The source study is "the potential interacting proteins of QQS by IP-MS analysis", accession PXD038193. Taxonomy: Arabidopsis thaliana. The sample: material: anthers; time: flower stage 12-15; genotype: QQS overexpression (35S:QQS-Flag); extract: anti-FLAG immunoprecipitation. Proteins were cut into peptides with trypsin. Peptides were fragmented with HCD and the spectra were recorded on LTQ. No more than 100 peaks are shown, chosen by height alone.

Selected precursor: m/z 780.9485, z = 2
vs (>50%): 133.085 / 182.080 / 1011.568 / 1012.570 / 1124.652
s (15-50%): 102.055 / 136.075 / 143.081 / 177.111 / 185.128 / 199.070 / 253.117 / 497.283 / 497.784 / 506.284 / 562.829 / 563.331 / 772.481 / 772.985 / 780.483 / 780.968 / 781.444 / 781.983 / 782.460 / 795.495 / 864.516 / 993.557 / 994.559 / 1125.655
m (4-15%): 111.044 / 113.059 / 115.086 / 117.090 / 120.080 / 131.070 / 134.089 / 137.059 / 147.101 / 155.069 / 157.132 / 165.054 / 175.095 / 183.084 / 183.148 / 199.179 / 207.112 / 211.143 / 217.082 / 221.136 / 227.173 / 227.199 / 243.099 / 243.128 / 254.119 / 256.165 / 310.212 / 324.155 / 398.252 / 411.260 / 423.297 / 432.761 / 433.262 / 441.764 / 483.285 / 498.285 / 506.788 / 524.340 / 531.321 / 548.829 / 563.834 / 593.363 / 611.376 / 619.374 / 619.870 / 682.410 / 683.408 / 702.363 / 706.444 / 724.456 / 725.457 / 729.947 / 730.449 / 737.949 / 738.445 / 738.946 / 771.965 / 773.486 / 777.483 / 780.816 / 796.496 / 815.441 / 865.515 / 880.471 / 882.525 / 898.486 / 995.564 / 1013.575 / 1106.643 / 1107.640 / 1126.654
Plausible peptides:
1. IPLVTSLASEILAAY (99%)
PTMs: none
Chemical formula: C73H121N15O22
Precursor mass error: +0.9 ppm
Matched intensity: 52%
Bonds covered: 12 of 14
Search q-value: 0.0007
Observed mass: 1559.882 Da
Cleavage: one end was not made by the enzyme
Order not fixed by the main ion series: I1-P2, L3-V4
Marked peaks:
| m/z | ion |
|---|---|
| 1011.568 | b10+ |
| 182.080 | y1+ |
| 1124.652 | b11+ |
| 1012.570 | b10+ isotope |
| 253.117 | y2+ |
| 993.557 | b10-H2O+ |
| 1125.655 | b11+ isotope |
| 795.495 | b8+ |
| 994.559 | b10-H2O+ isotope |
| 136.075 | immonium Y |
| 102.055 | immonium E |
| 185.128 | int. LA |
| 864.516 | b9-H2O+ |
| 199.070 | int. SE-H2O |
| 143.081 | int. AA |
| 1013.575 | b10+ 2nd isotope |
| 211.143 | b2+ |
| 1126.654 | b11+ 2nd isotope |
| 1106.643 | b11-H2O+ |
| 724.456 | b7+ |
| 796.496 | b8+ isotope |
| 115.086 | int. AA-CO |
| 227.173 | int. IL |
| 611.376 | b6+ |
| 256.165 | int. LAA |
| 324.155 | y3+ |
| 423.297 | b4+ |
| 411.260 | int. PLVT |
| 310.212 | int. PLV |
| 593.363 | b6-H2O+ |
| 1107.640 | b11-H2O+ isotope |
| 217.082 | int. SE |
| 524.340 | b5+ |
| 199.179 | int. IL-CO |
| 882.525 | b9+ |
| 157.132 | int. LA-CO |
| 706.444 | b7-H2O+ |
| 865.515 | b9-H2O+ isotope |
| 725.457 | b7+ isotope |
| 254.119 | y2+ isotope |
| 777.483 | b8-H2O+ |
| 995.564 | b10-H2O+ 2nd isotope |
| 183.084 | y1+ isotope |
| 183.148 | a2+ |